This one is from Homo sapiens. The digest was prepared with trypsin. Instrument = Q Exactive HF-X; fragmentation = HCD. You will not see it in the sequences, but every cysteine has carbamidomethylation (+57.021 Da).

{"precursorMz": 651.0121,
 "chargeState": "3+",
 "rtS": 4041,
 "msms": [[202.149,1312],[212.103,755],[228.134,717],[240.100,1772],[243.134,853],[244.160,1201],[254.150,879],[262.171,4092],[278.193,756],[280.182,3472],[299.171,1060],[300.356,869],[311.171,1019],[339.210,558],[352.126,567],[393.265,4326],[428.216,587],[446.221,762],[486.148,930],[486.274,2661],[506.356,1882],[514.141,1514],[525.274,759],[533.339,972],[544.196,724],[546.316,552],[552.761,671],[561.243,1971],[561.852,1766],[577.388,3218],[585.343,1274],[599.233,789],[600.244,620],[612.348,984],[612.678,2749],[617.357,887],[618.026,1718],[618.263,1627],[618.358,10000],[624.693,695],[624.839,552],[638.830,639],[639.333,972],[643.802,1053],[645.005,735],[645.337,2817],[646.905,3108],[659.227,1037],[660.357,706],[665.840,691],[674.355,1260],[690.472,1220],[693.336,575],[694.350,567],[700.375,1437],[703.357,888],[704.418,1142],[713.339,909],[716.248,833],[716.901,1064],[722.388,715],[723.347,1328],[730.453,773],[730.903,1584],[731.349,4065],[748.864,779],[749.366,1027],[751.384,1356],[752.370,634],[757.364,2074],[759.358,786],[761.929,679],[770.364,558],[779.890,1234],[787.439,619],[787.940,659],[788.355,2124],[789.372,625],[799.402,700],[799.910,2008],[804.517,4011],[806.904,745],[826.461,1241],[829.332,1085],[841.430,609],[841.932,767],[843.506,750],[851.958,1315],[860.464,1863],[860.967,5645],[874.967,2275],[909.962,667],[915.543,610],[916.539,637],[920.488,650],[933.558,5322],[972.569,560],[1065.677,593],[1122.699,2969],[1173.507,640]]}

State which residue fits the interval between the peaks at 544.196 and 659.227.
Peak-to-peak difference 115.031; matches aspartate (D), residue mass 115.027.

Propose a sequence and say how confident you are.
K[Label:2H(4)]S[Phospho]EDDGIGK[Label:2H(4)]ENLAILEK[Label:2H(4)] (prob. 0.99)

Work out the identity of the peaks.
202.149 is b2-H3PO4 | 228.134 is internal-NL | 243.134 is internal-LE | 262.171 is y2-H2O | 280.182 is y2 | 299.171 is internal-NLA | 393.265 is y3 | 428.216 is internal-ENLA | 446.221 is b4-H3PO4 | 506.356 is y4 | 525.274 is b10-H3PO4++ | 533.339 is y9++ | 544.196 is b4 | 561.243 is b5-H3PO4 | 561.852 is y10++ | 577.388 is y5 | 618.263 is b6-H3PO4 | 618.358 is precursor-H3PO4+++ | 638.830 is b12-H3PO4++ | 639.333 is b12-H3PO4++ iso1 | 645.005 is precursor-H2O+++ | 645.337 is precursor-NH3+++ | 646.905 is y12++ | 659.227 is b5 | 674.355 is b13-H3PO4++ | 690.472 is y6 | 704.418 is y13++ | 716.248 is b6 | 723.347 is b13++ | 730.903 is b14-H3PO4++ | 731.349 is b7-H3PO4 | 761.929 is y14++ | 779.890 is b14++ | 787.439 is b15-H3PO4++ | 787.940 is b15-H3PO4++ iso1 | 804.517 is y7 | 826.461 is y15++ | 829.332 is b7 | 851.958 is b16-H3PO4++ | 860.967 is y16-H3PO4++ | 909.962 is y16++ | 915.543 is y8-H2O | 916.539 is y8-NH3 | 920.488 is b9-H3PO4 | 933.558 is y8 | 1065.677 is y9 | 1122.699 is y10

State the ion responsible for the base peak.
m/z 618.358: precursor-H3PO4+++, the whole peptide after loss of phosphoric acid.

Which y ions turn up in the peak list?
y2, y3, y4, y5, y6, y7, y8, y9, y10, y12, y13, y14, y15 and y16.